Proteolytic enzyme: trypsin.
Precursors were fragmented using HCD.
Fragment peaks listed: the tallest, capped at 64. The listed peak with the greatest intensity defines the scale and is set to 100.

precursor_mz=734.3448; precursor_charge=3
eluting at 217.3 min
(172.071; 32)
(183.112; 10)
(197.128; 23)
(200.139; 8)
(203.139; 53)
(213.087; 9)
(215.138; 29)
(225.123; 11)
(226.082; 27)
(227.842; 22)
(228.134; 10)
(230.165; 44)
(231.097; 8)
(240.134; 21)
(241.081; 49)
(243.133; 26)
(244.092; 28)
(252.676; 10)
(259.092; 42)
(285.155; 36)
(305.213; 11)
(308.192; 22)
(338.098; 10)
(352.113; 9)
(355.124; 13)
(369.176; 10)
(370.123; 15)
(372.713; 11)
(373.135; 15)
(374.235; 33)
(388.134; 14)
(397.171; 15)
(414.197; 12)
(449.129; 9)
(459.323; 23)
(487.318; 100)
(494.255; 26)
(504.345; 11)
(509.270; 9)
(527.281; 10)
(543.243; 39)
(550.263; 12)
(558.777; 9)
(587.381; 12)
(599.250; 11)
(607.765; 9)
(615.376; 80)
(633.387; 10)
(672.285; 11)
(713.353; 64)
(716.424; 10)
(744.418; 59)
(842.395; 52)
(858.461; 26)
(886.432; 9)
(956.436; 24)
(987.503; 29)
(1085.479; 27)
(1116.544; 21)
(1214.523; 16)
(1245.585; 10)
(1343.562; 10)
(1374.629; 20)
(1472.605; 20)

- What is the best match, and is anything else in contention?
  (+304.21)-S(+79.97)LQENEEEEIGNLELA - 0.99

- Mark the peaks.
  172.071 internal GN, 200.139 internal NL-CO, 203.139 y2, 215.138 internal EI-CO, 225.123 internal EI-H2O, 226.082 internal EN-H2O, 228.134 internal NL, 231.097 internal EE-CO, 241.081 internal EE-H2O, 243.133 internal EI, 244.092 internal EN, 259.092 internal EE, 285.155 internal IGN, 305.213 whole tag, 355.124 internal ENE-H2O, 370.123 internal EEE-H2O, 373.135 internal ENE, 388.134 internal EEE, 414.197 internal EIGN, 487.318 b2-H3PO4, 615.376 b3-H3PO4, 713.353 b3, 744.418 b4-H3PO4, 842.395 b4, 858.461 y8, 956.436 b5, 987.503 y9, 1085.479 b6, 1116.544 y10, 1214.523 b7, 1245.585 y11, 1343.562 b8, 1374.629 b9-H3PO4, 1472.605 b9

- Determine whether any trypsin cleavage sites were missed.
  Zero.

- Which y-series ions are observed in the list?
  y2, y8, y9, y10 and y11.

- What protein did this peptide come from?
  Nuclear autoantigenic sperm protein (NASP, P49321), residues 503 to 518.

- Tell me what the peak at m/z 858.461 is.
  The peak at m/z 858.461 comes from y8, that is, the last 8 residues (EIGNLELA), charge 1+.